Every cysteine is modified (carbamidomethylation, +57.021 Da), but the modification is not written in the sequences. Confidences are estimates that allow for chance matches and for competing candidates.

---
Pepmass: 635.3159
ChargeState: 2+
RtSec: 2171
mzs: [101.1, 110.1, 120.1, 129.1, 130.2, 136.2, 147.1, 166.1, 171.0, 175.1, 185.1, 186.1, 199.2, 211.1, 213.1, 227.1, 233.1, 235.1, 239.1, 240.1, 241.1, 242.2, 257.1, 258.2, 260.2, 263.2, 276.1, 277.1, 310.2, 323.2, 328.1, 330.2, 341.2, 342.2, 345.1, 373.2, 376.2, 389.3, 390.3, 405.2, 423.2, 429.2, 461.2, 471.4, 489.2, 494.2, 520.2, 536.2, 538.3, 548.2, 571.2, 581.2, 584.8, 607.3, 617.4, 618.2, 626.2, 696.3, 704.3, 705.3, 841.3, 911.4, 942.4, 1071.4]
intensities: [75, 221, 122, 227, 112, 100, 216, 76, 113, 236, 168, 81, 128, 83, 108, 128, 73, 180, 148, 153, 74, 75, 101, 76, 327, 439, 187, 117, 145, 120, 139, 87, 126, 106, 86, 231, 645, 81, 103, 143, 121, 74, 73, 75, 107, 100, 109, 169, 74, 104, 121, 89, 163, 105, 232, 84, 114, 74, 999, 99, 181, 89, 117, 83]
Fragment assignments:
H immonium	110.1
a2	171.0
y1	175.1
b2	199.2
b3-H2O	310.2
b3	328.1
y2-NH3	376.2
b4	429.2
y3	494.2
y8++	536.2
a5	538.3
b5-H2O or b9++	548.2
y9++	584.8
y4	607.3
p-H2O++	626.2
y5	704.3
y5 isotope	705.3
y6	841.3
y7	942.4
y8	1071.4
Call: TPETHPLTW(+31.99)R
Match confidence: high
Modified residues: dioxidation on W9; Formula: C56H84N16O18; Error: +1.8 ppm; Share of listed intensity explained: 41%; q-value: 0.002; Precursor neutral mass: 1268.617 Da; Residues the ladder does not order: T8-W9

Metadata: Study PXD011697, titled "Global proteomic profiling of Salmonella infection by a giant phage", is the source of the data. Organism of origin: Salmonella phage SPN3US. The peptides come from proteins digested with trypsin. The measurements were made on Orbitrap Fusion Lumos. Fragments were measured at unit resolution, so match them within 0.5 m/z.